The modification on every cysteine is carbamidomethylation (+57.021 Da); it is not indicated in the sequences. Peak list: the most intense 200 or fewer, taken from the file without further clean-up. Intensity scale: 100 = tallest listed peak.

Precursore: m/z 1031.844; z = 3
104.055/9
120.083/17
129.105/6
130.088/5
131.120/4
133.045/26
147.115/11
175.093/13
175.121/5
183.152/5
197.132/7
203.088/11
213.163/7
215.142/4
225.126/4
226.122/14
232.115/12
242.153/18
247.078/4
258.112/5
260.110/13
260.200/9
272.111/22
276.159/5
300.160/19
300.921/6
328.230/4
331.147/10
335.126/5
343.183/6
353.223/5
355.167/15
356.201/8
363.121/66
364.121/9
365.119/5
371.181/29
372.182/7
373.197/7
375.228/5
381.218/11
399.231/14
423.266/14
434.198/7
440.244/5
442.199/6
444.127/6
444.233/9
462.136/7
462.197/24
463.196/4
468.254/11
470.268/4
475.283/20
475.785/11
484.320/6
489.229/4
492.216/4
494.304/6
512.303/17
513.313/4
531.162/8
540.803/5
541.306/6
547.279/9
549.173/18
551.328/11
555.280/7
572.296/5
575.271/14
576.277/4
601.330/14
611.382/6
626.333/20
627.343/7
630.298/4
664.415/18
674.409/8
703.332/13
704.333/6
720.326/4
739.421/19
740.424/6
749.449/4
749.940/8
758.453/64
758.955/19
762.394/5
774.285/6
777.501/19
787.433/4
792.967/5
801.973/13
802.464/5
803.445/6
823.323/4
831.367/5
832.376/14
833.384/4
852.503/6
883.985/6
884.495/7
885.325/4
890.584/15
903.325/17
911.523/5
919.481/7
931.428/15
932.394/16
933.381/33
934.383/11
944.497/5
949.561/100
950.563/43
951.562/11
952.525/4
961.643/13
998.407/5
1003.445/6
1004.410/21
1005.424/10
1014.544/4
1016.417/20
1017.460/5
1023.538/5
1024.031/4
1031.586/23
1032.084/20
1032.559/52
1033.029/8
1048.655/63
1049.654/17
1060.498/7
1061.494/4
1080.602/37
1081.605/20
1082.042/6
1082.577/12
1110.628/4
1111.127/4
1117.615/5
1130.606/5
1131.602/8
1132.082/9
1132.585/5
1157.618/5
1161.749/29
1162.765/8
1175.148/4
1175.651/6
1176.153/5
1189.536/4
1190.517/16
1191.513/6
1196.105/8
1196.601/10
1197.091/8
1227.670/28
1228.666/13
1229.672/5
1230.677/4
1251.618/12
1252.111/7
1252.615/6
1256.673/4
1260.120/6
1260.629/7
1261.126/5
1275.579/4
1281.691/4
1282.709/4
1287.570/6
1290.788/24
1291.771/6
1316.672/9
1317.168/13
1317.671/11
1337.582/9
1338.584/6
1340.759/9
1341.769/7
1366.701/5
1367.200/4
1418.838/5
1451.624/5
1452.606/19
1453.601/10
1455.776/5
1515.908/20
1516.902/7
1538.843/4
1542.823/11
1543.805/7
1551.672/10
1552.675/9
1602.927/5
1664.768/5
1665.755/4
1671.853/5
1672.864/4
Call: MACVLQEVETNFESDLFMPIINHVEK (0.99)
Mods: only the fixed ones; Formula: C136H213N33O43S3; Calculated monoisotopic mass: 3092.4657 Da; Bonds covered: 22 of 25; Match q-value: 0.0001; From protein: Alanine--tRNA ligase (alaS, A0A1D2KAI1); Protein's organism: Brochothrix thermosphacta; Observed mass: 3092.510 Da
Explained peaks: 104.055 Imm-M, 120.083 Imm-F, 129.105 y1-18, 130.088 y1-17, 133.045 Imm-C(cam), 147.115 y1, 175.093 a2, 203.088 b2, 276.159 y2, 331.147 ACV internal, 335.126 a3, 363.121 b3, 364.121 b3 isotope, 373.197 CVL internal, 375.228 y3, 434.198 a4, 444.233 ACVL internal, 462.197 b4, 463.196 b4 isotope, 470.268 VLQE internal, 475.283 y8^2+, 475.785 y8^2+ isotope, 492.216 ETNF internal, 540.803 y9^2+, 541.306 y9^2+ isotope, 547.279 a5, 575.271 b5, 576.277 b5 isotope, 626.333 y5, 674.409 PIINHV internal, 703.332 b6, 704.333 b6 isotope, 739.421 y6, 740.424 y6 isotope, 832.376 b7, 833.384 b7 isotope, 852.503 y7, 949.561 y8, 950.563 y8 isotope, 951.562 y8 2nd isotope, 1060.498 b9, 1061.494 b9 isotope, 1080.602 y9, 1081.605 y9 isotope, 1082.042 y18^2+, 1196.105 y20^2+, 1196.601 y20^2+ isotope, 1227.670 y10, 1228.666 y10 isotope, 1229.672 y10 2nd isotope, 1230.677 y10 3rd isotope, 1251.618 y21-17^2+, 1252.111 y21-17^2+ isotope, 1252.615 y21-17^2+ 2nd isotope, 1260.120 y21^2+, 1260.629 y21^2+ isotope, 1261.126 y21^2+ 2nd isotope, 1275.579 b11, 1316.672 y22^2+, 1317.168 y22^2+ isotope, 1317.671 y22^2+ 2nd isotope, 1340.759 y11, 1341.769 y11 isotope, 1455.776 y12, 1542.823 y13, 1671.853 y14, 1672.864 y14 isotope

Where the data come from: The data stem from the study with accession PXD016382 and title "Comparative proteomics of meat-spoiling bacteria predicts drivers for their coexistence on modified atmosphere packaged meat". Recorded for this sample: material: bacterial cells; medium: meat simulation medium; time: exponential growth phase. Digested with trypsin. Instrument: Q Exactive HF-X, HCD.